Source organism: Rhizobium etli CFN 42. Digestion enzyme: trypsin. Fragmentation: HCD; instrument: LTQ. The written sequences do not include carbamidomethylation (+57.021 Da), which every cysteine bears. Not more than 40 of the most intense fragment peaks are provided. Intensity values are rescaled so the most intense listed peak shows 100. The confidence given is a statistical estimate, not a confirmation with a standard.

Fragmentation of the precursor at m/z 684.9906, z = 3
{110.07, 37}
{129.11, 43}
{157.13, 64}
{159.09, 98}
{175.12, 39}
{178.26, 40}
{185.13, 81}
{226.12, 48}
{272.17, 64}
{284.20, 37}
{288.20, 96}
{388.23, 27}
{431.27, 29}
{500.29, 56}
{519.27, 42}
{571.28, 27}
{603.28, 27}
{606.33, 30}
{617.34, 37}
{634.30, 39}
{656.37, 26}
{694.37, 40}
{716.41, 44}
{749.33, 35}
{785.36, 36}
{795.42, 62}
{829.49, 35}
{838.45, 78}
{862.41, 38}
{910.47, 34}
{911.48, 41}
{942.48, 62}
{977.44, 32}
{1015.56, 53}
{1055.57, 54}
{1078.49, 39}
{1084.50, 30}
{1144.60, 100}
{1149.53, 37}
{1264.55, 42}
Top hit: ETWDM[Oxidation]YGVLFTGHPDLR 98%
Modified residues: oxidation on M5; Formula: C93H133N23O28S; Theoretical neutral mass: 2051.9411 Da; Precursor mass error: +4.3 ppm; Share of listed intensity explained: 31%; Bond coverage: 8 of 16; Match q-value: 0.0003; Protein: NADH-quinone oxidoreductase subunit C (nuoC, Q2K9T3); Protein positions: 115-131; Organism: Rhizobium etli; Neutral mass: 2051.950 Da; Order not shown by the fragments: E1-Y6, G7-V8, G12-H13, P14-D15
Peak assignments: y1 (175.12) | y2 (288.20) | y4 (500.29) | y6 (694.37) | y7 (795.42) | y8 (942.48) | y9 (1055.57) | y11++ (606.33) | Imm-H (110.07) | Imm-W (159.09)